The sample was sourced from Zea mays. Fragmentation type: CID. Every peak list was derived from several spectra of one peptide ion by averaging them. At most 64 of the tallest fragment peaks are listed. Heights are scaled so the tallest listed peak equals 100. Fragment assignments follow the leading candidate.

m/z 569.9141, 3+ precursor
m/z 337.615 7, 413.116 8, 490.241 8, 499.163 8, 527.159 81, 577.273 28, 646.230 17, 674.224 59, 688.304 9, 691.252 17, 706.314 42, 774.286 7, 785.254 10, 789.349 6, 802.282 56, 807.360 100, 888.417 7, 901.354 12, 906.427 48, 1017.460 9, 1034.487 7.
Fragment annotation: y(4) = 490.24, y(5) +S = 577.27, y(6) +E = 706.31, y(7) +T = 807.36, y(8) +V = 906.43, y(9) +Q = 1034.49, b(3) +HC(cam)D = 413.12, b(4) +N = 527.16, b(5) +F = 674.22, b(5)^2 = 337.62, b(6) +Q = 802.28, b(7) +V = 901.35, y(6)-H2O = 688.30, y(7)-H2O = 789.35, y(8)-H2O = 888.42, y(9)-NH3 = 1017.46, b(6)-NH3 = 785.25, a(4) = 499.16, a(5) = 646.23, a(6) = 774.29
Suggested sequence: HC(cam)DNFQVTESDVEK (very strong, 99%)
Mods: carbamidomethylation on C2; Calculated mass: 1706.7206 Da; Matched intensity: 97%; Order taken from the database: H1-D3, D11-K14